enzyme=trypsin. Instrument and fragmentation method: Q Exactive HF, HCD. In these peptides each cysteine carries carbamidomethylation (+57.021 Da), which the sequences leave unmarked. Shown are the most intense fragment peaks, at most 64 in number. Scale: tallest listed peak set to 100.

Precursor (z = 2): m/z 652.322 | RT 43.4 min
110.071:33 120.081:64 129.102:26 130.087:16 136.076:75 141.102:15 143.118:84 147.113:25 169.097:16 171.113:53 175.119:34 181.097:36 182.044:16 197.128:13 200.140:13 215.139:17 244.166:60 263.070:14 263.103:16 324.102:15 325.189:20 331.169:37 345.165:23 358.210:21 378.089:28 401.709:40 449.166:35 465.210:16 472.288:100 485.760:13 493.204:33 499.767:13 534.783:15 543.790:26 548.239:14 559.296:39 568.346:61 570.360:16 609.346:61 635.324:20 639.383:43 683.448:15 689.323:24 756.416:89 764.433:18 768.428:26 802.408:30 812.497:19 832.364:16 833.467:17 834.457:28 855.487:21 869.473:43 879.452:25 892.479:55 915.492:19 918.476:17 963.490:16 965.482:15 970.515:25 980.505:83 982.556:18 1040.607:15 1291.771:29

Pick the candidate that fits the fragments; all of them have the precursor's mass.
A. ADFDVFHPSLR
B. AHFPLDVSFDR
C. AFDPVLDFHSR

A fits best. Count the b and y ions that match: 12 for A, 1 for B and 3 for C.

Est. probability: 90%
Matched peaks:
110.07  immonium H
120.08  immonium F
175.12  y1
358.21  y3-17
449.17  b4
465.21  b8(2+)
472.29  y4
485.76  y8(2+)
548.24  b5
559.30  y9(2+)
609.35  y5
756.42  y6
832.36  b7
855.49  y7
970.52  y8
Probably mixed in: VAPEEHPVLLTEAPLNPK, 3+, precursor 652.03. Ions: y1 147.11, b2 171.11, y2 244.17, y5 568.35, y6 639.38, y7 768.43, y8 869.47, y9 982.56, y12 1291.77